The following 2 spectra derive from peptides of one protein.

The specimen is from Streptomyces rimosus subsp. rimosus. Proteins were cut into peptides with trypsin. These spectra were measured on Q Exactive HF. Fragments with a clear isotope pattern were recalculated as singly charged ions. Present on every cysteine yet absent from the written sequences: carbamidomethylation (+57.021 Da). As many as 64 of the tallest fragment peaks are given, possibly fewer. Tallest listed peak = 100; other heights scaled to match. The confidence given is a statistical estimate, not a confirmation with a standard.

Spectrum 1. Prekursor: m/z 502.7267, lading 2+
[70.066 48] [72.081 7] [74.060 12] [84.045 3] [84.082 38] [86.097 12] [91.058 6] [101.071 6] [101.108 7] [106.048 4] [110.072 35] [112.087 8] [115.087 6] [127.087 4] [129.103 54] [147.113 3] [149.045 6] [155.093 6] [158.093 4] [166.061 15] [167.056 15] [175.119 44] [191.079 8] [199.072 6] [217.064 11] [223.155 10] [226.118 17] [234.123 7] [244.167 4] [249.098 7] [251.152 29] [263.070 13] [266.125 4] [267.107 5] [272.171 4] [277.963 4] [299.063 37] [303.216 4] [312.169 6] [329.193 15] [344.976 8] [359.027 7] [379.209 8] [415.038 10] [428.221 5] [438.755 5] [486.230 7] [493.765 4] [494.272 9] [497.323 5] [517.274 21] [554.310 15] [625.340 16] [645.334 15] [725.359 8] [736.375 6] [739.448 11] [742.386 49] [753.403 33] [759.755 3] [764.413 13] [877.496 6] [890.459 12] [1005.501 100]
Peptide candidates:
* M[+15.9949]DPQSTPGR, 0.99
Annotation: y(7) at 742.39 | immonium P at 70.07 | y(1) at 175.12 | y(5) at 517.27 | y(6) at 645.33 | y(3) at 329.19 | b(2) at 263.07 | immonium T at 74.06 | immonium R-NH3 at 112.09 | y(7)-NH3 at 725.36 | immonium Q at 101.07 | b(2)-CH4SO at 199.07 | y(3)-NH3 at 312.17 | y(1)-NH3 at 158.09 | immonium Q-NH3 at 84.05

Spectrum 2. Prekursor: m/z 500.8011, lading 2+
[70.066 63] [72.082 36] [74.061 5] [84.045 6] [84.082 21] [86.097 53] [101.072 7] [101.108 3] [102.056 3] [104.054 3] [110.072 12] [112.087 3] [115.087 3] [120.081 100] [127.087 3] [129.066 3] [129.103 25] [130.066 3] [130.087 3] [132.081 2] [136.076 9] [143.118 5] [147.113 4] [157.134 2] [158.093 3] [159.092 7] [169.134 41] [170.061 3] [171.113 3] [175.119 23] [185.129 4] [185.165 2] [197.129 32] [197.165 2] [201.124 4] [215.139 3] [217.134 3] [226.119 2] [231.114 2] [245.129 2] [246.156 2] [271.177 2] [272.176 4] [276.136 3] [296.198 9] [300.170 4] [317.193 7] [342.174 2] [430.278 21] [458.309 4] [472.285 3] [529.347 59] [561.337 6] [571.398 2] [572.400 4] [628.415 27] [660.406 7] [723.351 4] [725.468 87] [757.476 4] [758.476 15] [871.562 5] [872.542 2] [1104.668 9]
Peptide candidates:
* AGFPVVLAAR, 0.99
Annotation: immonium F at 120.08 | y(7) at 725.47 | immonium P at 70.07 | y(5) at 529.35 | immonium L/I at 86.10 | int PV-CO at 169.13 | immonium V at 72.08 | int PV at 197.13 | y(6) at 628.42 | y(1) at 175.12 | y(4) at 430.28 | int PVV at 296.20 | a(2) at 101.07 | y(3) at 317.19 | y(3)-NH3 at 300.17 | int LA at 185.13 | b(3) at 276.14 | y(1)-NH3 at 158.09 | int FP-CO at 217.13 | b(2) at 129.07 | immonium R-NH3 at 112.09 | y(2) at 246.16 | int LA-CO at 157.13 | y(8) at 872.54 | int FP at 245.13

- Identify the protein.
  3-hydroxybutyryl-CoA dehydrogenase (mmgB1, A0ABY3YV66).

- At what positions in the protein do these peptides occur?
  MDPQSTPGR (1-9), AGFPVVLAAR (360-369).

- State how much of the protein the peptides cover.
  In residues: 19 of 620, or 3%.